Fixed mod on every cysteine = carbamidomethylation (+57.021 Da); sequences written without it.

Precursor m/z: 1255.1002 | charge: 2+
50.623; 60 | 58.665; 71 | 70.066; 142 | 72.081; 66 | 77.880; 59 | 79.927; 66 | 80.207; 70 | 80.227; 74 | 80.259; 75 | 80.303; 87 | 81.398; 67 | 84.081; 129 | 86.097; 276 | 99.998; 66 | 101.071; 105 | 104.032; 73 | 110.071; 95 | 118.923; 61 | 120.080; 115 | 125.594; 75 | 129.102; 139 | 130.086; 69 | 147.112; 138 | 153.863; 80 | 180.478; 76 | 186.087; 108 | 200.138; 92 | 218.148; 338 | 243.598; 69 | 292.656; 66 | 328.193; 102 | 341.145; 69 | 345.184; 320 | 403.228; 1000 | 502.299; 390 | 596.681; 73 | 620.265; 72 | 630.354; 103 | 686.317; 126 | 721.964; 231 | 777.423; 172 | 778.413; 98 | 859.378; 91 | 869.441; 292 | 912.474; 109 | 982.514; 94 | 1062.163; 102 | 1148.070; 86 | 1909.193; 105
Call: TSRPENAIIYNNN(deam)EDFQVGQAK
Confidence: 0.30
Other candidates: TSRPENAIIYN(deam)NNEDFQVGQAK 0.30; TSRPENAIIYNN(deam)NEDFQVGQAK 0.25
The site of the modification is ambiguous.
Neutral mass: 2508.186 Da
Fragment assignments (best match):
* 70.066 = imm. P
* 72.081 = imm. V
* 84.081 = imm. K-NH3
* 86.097 = imm. L/I
* 101.071 = imm. Q
* 120.080 = imm. F
* 129.102 = y1-H2O
* 130.086 = y1-NH3
* 147.112 = y1
* 186.087 = int. NA
* 200.138 = y2-H2O
* 218.148 = y2
* 328.193 = y3-H2O
* 341.145 = int. PEN
* 345.184 = b3
* 403.228 = y4
* 502.299 = y5
* 630.354 = y6
* 777.423 = y7
* 869.441 = b8
* 982.514 = b9

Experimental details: Taxon: Homo sapiens. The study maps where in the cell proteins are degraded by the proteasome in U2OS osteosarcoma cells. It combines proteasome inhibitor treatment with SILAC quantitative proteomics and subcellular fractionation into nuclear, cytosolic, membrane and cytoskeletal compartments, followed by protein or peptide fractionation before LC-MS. Experimental condition: strain: U2OS; material: cells; method: SILAC labelling, Q Exactive. The protease used was trypsin. Precursors were fragmented using HCD.